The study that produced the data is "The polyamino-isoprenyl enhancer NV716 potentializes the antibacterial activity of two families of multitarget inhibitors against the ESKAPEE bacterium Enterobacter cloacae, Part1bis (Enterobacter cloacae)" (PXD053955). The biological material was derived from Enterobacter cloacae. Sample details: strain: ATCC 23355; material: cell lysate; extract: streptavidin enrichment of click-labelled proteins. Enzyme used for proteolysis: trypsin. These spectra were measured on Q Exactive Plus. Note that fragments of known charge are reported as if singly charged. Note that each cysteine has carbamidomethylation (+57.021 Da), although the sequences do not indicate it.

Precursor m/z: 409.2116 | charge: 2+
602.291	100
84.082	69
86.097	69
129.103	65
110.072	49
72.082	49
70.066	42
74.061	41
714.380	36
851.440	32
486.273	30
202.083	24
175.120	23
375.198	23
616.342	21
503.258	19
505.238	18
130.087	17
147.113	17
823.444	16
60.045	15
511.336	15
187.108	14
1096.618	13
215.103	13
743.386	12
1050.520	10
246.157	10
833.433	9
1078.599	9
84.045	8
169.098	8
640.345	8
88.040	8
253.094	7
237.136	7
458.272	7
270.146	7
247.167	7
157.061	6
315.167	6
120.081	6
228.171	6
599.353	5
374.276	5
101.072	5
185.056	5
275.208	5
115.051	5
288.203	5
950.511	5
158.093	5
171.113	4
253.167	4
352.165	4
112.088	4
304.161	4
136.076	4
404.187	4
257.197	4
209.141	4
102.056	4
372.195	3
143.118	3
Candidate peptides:
1. SNLQEAR - highly likely
Modifications: none; Elemental formula: C32H56N12O13; Theoretical neutral mass: 816.4090 Da; Mass error: -0.4 ppm; Intensity explained: 23%; Bond coverage: 5 of 6; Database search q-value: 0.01
Interpreted peaks:
immonium L/I 86.097
b2 202.083
y1 175.120
y3 375.198
y5 616.342
y4 503.258
a1 60.045
y2 246.157
immonium E-H2O 84.045
b3 315.167
immonium Q 101.072
b2-NH3 185.056
y1-NH3 158.093
immonium R-NH3 112.088
immonium E 102.056